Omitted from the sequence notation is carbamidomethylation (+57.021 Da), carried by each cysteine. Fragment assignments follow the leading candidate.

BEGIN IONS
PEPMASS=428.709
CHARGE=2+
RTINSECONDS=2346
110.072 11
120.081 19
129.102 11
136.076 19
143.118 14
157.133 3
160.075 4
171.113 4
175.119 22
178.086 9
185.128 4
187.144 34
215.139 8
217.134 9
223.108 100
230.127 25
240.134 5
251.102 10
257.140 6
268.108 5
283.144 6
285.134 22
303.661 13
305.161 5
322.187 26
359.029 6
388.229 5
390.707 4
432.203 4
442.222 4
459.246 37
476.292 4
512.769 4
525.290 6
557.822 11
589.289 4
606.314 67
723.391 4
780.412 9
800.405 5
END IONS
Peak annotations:
* 175.119 = y1
* 322.187 = y2
* 459.246 = y3
* 606.314 = y4
* 303.661 = y4^2+
* 251.102 = b2
* 305.161 = y2-17
* 442.222 = y3-17
* 589.289 = y4-17
* 223.108 = a2
* 257.140 = int. FH-28
* 285.134 = int. FH
* 432.203 = int. FHF
* 110.072 = Imm-H
* 120.081 = Imm-F
* 136.076 = Imm-Y
Likeliest peptide: SYFHFR
Assignment confidence: 95%
Mods: none; Bond coverage: 4 of 5

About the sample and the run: In terms of species, the sample is from Homo sapiens. The fragments were produced by HCD.